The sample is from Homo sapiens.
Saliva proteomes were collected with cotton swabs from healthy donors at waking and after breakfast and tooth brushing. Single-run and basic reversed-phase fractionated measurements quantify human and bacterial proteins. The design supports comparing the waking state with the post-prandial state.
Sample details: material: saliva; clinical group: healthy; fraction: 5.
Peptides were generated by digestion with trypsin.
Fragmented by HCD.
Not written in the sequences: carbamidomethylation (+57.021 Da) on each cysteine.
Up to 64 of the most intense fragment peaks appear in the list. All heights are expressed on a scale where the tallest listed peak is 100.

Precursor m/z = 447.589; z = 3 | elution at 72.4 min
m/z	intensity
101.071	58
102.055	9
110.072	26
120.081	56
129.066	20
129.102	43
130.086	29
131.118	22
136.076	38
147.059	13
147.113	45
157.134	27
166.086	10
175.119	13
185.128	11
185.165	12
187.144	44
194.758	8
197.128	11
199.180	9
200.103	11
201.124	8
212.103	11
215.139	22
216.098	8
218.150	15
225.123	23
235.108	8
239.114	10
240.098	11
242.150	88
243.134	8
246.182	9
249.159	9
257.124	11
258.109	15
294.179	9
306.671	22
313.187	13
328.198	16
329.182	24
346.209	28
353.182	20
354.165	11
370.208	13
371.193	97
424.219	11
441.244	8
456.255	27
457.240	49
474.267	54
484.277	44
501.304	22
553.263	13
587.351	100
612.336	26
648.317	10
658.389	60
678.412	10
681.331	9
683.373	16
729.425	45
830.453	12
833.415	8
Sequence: LQELQAALQQAK - 99%
Mods: none | Chemical formula: C58H101N17O19 | Theoretical neutral mass: 1339.7460 Da | Explained intensity: 71% | Bonds covered: 10 of 11 | Source protein: Keratin, type II cytoskeletal 3 (KRT3, P12035) | Residues: 464-475 | Stretches of unproven order: L1-Q2
What each peak is:
mz,ion
101.071,imm(Q)
102.055,imm(E)
129.102,y1-H2O
130.086,y1-NH3
147.113,y1
157.134,int AL-CO
185.128,int AL
200.103,int QA
201.124,y2-NH3
215.139,int EL-CO
218.150,y2
225.123,b2-NH3
240.098,int QE-H2O
242.150,b2
243.134,int EL
257.124,int QQ
258.109,int QE
294.179,y5(2+)
313.187,int LQA
328.198,y3-H2O
329.182,y3-NH3
346.209,y3
353.182,b3-H2O
354.165,b3-NH3
370.208,int LQQ
371.193,b3
441.244,int ALQQ
456.255,y4-H2O
457.240,y4-NH3
474.267,y4
484.277,b4
587.351,y5
612.336,b5
658.389,y6
683.373,b6
729.425,y7